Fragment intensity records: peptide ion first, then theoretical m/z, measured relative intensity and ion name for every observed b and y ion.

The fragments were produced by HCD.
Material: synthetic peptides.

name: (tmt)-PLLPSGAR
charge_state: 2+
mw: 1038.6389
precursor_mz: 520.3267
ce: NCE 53
peak_list:
- [175.119, 69, "y_1"]
- [246.156, 5, "y_2"]
- [303.178, 9, "y_3"]
- [327.223, 9, "b_1"]
- [390.210, 6, "y_4"]
- [440.307, 100, "b_2"]
- [487.262, 28, "y_5"]
- [553.391, 33, "b_3"]
- [600.346, 6, "y_6"]
- [713.430, 2, "y_7"]
- [737.476, 2, "b_5"]

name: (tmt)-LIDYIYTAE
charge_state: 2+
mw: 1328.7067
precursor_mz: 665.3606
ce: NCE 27
peak_list:
- [148.060, 18, "y_1"]
- [219.098, 34, "y_2"]
- [320.145, 12, "y_3"]
- [483.209, 9, "y_4"]
- [571.365, 10, "b_3"]
- [734.429, 53, "b_4"]
- [847.513, 100, "b_5"]
- [1010.576, 46, "b_6"]
- [1111.624, 19, "b_7"]

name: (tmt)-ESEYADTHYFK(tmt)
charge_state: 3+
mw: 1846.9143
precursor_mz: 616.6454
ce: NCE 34
peak_list:
- [359.213, 5, "b_1"]
- [376.276, 31, "y_1"]
- [412.237, 32, "y_4^2"]
- [446.245, 3, "b_2"]
- [462.761, 28, "y_5^2"]
- [520.274, 2, "y_6^2"]
- [523.344, 95, "y_2"]
- [575.287, 19, "b_3"]
- [581.764, 26, "b_8^2"]
- [637.324, 3, "y_8^2"]
- [663.296, 8, "b_9^2"]
- [686.407, 100, "y_3"]
- [736.830, 2, "b_10^2"]
- [738.351, 15, "b_4"]
- [745.362, 3, "y_10^2"]
- [809.388, 10, "b_5"]
- [823.466, 7, "y_4"]
- [924.415, 61, "b_6"]
- [1025.463, 38, "b_7"]
- [1039.541, 1, "y_6"]
- [1110.578, 1, "y_7"]
- [1162.521, 1, "b_8"]

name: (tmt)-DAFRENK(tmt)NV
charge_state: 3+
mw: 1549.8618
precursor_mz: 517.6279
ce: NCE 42
peak_list:
- [118.086, 5, "y_1"]
- [232.129, 8, "y_2"]
- [345.197, 75, "b_1"]
- [360.206, 17, "b_4^2"]
- [416.234, 100, "b_2"]
- [424.727, 7, "b_5^2"]
- [481.748, 13, "b_6^2"]
- [563.303, 70, "b_3"]
- [568.325, 12, "y_7^2"]
- [589.387, 17, "y_3"]
- [603.843, 88, "y_8^2"]
- [703.430, 22, "y_4"]
- [832.473, 23, "y_5"]
- [962.489, 15, "b_6"]

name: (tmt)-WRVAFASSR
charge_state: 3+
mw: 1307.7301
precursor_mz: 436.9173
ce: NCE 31
peak_list:
- [175.119, 67, "y_1"]
- [286.679, 83, "b_2^2"]
- [349.183, 50, "y_3"]
- [416.250, 17, "b_1"]
- [420.220, 100, "y_4"]
- [445.266, 17, "b_5^2"]
- [480.784, 33, "b_6^2"]
- [524.300, 50, "b_7^2"]
- [567.289, 100, "y_5"]
- [567.817, 50, "b_8^2"]
- [638.326, 67, "y_6"]
- [737.394, 50, "y_7"]

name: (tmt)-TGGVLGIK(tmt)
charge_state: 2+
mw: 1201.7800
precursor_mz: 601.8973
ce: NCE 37
peak_list:
- [331.218, 37, "b_1"]
- [376.276, 100, "y_1"]
- [388.239, 15, "b_2"]
- [445.261, 41, "b_3"]
- [489.360, 23, "y_2"]
- [544.329, 78, "b_4"]
- [546.381, 81, "y_3"]
- [657.413, 53, "b_5"]
- [659.465, 57, "y_4"]
- [714.435, 68, "b_6"]
- [758.534, 9, "y_5"]
- [815.555, 12, "y_6"]
- [827.519, 32, "b_7"]
- [872.577, 39, "y_7"]

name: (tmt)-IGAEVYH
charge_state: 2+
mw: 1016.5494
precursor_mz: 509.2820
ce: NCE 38
peak_list:
- [156.077, 100, "y_1"]
- [319.140, 18, "y_2"]
- [343.254, 9, "b_1"]
- [400.276, 4, "b_2"]
- [418.208, 1, "y_3"]
- [471.313, 14, "b_3"]
- [600.355, 84, "b_4"]
- [699.424, 45, "b_5"]
- [862.487, 17, "b_6"]

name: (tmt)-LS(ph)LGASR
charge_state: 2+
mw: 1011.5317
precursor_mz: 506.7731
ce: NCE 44
peak_list:
- [175.119, 100, "y_1"]
- [262.151, 14, "y_2"]
- [333.188, 6, "y_3"]
- [343.254, 44, "b_1"]
- [390.210, 25, "y_4"]
- [503.294, 25, "y_5"]
- [510.253, 4, "b_2"]
- [680.358, 9, "b_4"]

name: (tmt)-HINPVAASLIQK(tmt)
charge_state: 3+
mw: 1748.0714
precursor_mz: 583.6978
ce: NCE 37
peak_list:
- [252.671, 2, "y_2^2"]
- [297.682, 76, "b_3^2"]
- [309.213, 3, "y_3^2"]
- [346.208, 97, "b_4^2"]
- [367.229, 17, "b_1"]
- [376.276, 55, "y_1"]
- [395.742, 57, "b_5^2"]
- [431.261, 60, "b_6^2"]
- [466.779, 14, "b_7^2"]
- [480.313, 16, "b_2"]
- [504.334, 96, "y_2"]
- [510.295, 4, "b_8^2"]
- [594.356, 100, "b_3"]
- [617.418, 67, "y_3"]
- [691.409, 4, "b_4"]
- [730.502, 13, "y_4"]
- [790.477, 12, "b_5"]
- [817.534, 16, "y_5"]
- [861.514, 10, "b_6"]
- [888.572, 10, "y_6"]
- [932.552, 6, "b_7"]
- [959.609, 16, "y_7"]
- [1019.584, 7, "b_8"]
- [1132.668, 3, "b_9"]

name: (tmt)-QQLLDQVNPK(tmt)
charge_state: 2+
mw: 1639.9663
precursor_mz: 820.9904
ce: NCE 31
peak_list:
- [358.229, 28, "b_1"]
- [376.276, 23, "y_1"]
- [473.328, 100, "y_2"]
- [486.287, 26, "b_2"]
- [587.371, 34, "y_3"]
- [599.371, 24, "b_3"]
- [686.440, 9, "y_4"]
- [712.456, 24, "b_4"]
- [814.498, 38, "y_5"]
- [827.482, 70, "b_5"]
- [929.525, 26, "y_6"]
- [955.541, 26, "b_6"]
- [1042.609, 15, "y_7"]
- [1054.609, 34, "b_7"]
- [1155.693, 16, "y_8"]
- [1168.652, 49, "b_8"]
- [1265.705, 3, "b_9"]
- [1283.752, 9, "y_9"]

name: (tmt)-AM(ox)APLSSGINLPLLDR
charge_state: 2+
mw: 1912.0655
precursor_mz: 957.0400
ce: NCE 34
peak_list:
- [175.119, 100, "y_1"]
- [290.146, 8, "y_2"]
- [301.207, 62, "b_1"]
- [448.243, 38, "b_2"]
- [519.280, 31, "b_3"]
- [613.367, 31, "y_5"]
- [726.451, 8, "y_6"]
- [840.494, 8, "y_7"]
- [1010.599, 15, "y_9"]
- [1097.631, 8, "y_10"]
- [1184.663, 8, "y_11"]
- [1394.800, 23, "y_13"]

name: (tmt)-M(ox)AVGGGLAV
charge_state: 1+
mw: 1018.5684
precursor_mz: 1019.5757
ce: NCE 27
peak_list:
- [377.206, 37, "b_1"]
- [448.243, 40, "b_2"]
- [473.272, 2, "y_6"]
- [547.311, 100, "b_3"]
- [572.340, 5, "y_7"]
- [604.333, 25, "b_4"]
- [643.377, 9, "y_8"]
- [661.354, 21, "b_5"]
- [718.376, 32, "b_6"]
- [831.460, 92, "b_7"]
- [902.497, 91, "b_8"]

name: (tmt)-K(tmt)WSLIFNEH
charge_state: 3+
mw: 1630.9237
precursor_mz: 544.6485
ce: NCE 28
peak_list:
- [156.077, 71, "y_1"]
- [285.119, 6, "y_2"]
- [294.218, 3, "b_1^2"]
- [387.257, 3, "b_2^2"]
- [399.162, 4, "y_3"]
- [430.773, 5, "b_3^2"]
- [487.315, 14, "b_4^2"]
- [543.857, 38, "b_5^2"]
- [546.231, 3, "y_4"]
- [587.428, 2, "b_1"]
- [617.392, 26, "b_6^2"]
- [659.315, 1, "y_5"]
- [674.413, 48, "b_7^2"]
- [738.934, 100, "b_8^2"]
- [973.624, 1, "b_4"]
- [1086.708, 1, "b_5"]